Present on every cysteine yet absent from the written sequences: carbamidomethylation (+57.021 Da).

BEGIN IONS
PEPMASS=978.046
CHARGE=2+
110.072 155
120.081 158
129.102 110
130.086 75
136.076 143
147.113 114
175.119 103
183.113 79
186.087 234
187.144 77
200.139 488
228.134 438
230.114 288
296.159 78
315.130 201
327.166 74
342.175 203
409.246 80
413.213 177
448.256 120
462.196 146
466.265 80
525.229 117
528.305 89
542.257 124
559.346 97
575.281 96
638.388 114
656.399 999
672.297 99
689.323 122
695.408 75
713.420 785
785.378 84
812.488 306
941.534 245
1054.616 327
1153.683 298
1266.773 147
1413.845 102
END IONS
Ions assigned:
  147.113 y1 +K
  559.346 y5
  656.399 y6 +P
  713.420 y7 +G
  812.488 y8 +V
  941.534 y9 +E
  1054.616 y10 +L
  1153.683 y11 +V
  1266.773 y12 +I
  1413.845 y13 +F
  228.134 b2 +NI
  342.175 b3 +N
  413.213 b4 +A
  542.257 b5 +E
  689.323 b6 +F
  129.102 y1-18
  130.086 y1-17
  638.388 y6-18
  695.408 y7-18
  525.229 b5-17
  672.297 b6-17
  785.378 b7-17
  200.139 a2
  186.087 internal NA
  296.159 internal PPT
  315.130 internal NAE
  409.246 internal PPTL
  462.196 internal NAEF
  120.081 immonium F
Sequence: NINAEFIVLEVGPPTLTK (99%)
Modified residues: none
Chemical formula: C90H147N21O27
Calculated monoisotopic mass: 1954.0775 Da
Intensity explained: 83%
Bonds covered: 13 of 17
Stretches of unproven order: N1-I2, P14-T17

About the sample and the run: The study's record names Spodoptera frugiperda and Trichoplusia ni. Experimental condition: strain: Sf21; material: cells; extract: tryptic peptides, high pH reversed-phase prefractionated; method: MaxQuant Andromeda peak list, HCD FTMS. Digestion of the proteins employed trypsin. The software merged each recognised isotope cluster into one peak at charge 1.